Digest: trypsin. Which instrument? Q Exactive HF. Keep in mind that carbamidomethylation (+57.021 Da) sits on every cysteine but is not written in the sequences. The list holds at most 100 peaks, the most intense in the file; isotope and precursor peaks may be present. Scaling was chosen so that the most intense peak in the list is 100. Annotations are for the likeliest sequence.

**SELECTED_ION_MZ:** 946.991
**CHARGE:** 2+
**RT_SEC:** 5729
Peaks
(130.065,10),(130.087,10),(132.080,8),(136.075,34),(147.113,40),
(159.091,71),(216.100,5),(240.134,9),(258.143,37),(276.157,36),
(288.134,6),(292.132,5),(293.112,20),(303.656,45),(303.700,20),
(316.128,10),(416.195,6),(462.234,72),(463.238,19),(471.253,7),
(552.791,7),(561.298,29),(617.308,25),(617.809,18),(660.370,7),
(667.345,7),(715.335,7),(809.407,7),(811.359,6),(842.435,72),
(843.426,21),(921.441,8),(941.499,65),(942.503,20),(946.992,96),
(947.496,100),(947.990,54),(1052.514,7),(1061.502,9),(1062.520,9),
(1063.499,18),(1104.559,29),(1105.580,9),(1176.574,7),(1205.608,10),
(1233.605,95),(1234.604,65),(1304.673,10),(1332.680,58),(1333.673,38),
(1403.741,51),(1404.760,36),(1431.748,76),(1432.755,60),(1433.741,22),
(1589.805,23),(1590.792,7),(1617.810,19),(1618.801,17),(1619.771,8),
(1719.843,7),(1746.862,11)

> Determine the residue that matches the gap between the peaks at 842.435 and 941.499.
Gap 99.064: valine (V), residue mass 99.068.

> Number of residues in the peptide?
Its length is 16 residues.

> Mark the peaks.
147.113: y1 +K | 276.157: y2 +E | 462.234: y3 +W | 561.298: y4 +V | 660.370: y5 +V | 842.435: b8 | 941.499: b9 +V | 471.253: b9++ | 1104.559: b10 +Y | 552.791: b10++ | 1233.605: b11 +E | 617.308: b11++ | 1332.680: b12 +V | 1431.748: b13 +V | 1617.810: b14 +W | 809.407: b14++ | 1746.862: b15 +E | 130.087: y1-NH3 | 258.143: y2-H2O | 1719.843: y15-NH3 | 1205.608: a11 | 1304.673: a12 | 1403.741: a13 | 946.992: p++ | 288.134: int(WE-CO) | 293.112: int(YE) | 316.128: int(WE) | 136.075: immonium Y | 159.091: immonium W | 463.238: y3 isotope | 617.809: b11++ isotope | 942.503: b9 isotope | 947.496: p++ isotope | 947.990: p++ 2nd isotope | 1234.604: b11 isotope | 1333.673: b12 isotope | 1432.755: b13 isotope | 1618.801: b14 isotope

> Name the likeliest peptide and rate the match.
RGLGELTDVYEVVWEK (very strong, 99%)